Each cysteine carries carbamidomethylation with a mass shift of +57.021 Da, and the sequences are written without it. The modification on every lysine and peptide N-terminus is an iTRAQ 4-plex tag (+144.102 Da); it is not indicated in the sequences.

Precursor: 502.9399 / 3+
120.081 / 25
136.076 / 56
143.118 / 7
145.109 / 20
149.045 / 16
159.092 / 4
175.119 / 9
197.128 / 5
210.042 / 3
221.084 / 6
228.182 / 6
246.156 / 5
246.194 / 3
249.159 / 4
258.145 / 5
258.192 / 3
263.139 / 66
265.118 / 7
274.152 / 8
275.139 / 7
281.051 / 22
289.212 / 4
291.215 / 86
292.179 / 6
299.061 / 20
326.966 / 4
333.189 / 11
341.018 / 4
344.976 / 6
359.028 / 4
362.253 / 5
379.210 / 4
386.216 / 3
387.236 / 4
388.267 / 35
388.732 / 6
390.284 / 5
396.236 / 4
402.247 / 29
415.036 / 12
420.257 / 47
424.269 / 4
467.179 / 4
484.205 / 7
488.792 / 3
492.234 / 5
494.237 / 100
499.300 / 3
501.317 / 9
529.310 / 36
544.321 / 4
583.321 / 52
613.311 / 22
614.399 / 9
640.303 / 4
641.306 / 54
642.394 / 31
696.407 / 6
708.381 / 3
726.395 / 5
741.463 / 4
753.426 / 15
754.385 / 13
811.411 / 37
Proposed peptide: FSDFLGLYEK
Reliability: near certain, 99%
Alternatives: none
Elemental formula: C67[13C]6H107N13[15N]2O19
Monoisotopic mass: 1505.8010 Da
Precursor mass error: -2.1 ppm
Matched intensity: 57%
Protein match: Sorting nexin-1 (Snx1, Q9WV80)
Protein's organism: Mus musculus
Measured neutral mass: 1505.798 Da
Identified fragments: 494.237 (b3); 291.215 (y1); 136.076 (imm(Y)); 641.306 (b4); 583.321 (y3); 420.257 (y2); 811.411 (b6); 402.247 (y2-H2O); 120.081 (imm(F)); 613.311 (a4); 145.109 (intact tag); 753.426 (y5); 754.385 (b5); 292.179 (b1); 696.407 (y4); 726.395 (a5); 379.210 (b2)

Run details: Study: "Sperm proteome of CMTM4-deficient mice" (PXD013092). Sample: Mus musculus. Sample details: material: sperm; itraq mix: Cmtm4 knockout and wild type. Enzymatic digestion was performed using trypsin. The spectra were recorded on Q Exactive.